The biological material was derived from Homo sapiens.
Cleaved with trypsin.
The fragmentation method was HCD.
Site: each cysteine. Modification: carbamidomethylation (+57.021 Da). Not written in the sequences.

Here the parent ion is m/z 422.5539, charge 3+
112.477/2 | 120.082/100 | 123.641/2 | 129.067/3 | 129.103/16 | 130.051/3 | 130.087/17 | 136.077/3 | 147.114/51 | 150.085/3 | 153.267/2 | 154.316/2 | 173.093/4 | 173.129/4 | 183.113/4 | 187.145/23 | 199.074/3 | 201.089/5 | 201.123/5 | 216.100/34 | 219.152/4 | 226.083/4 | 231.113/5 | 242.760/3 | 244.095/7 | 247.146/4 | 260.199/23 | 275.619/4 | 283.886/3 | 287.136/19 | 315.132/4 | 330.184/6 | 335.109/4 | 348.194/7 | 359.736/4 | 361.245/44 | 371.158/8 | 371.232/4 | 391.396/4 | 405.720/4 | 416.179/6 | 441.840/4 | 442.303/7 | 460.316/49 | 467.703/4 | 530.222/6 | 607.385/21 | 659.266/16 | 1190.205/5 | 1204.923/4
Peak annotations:
immonium F 120.082
y1-H2O 129.103
y1-NH3 130.087
y1 147.114
int(AE-CO) 173.093
int(VT-CO) 173.129
int(VT-H2O) 183.113
b2-NH3 199.074
int(AE) 201.089
int(VT) 201.123
b2 216.100
int(FV-CO) 219.152
int(EN-H2O) 226.083
int(EN) 244.095
int(FV) 247.146
y2 260.199
b3 287.136
int(NAE) 315.132
int(FVT-H2O) 330.184
int(FVT) 348.194
y3 361.245
b4 416.179
y4-H2O 442.303
y4 460.316
b5 530.222
y5 607.385
b6 659.266
Likeliest peptide: TNAENEFVTIK [tentative]; or (+43.01)-TAAENEFVTLK [speculative]
Neutral mass: 1264.640 Da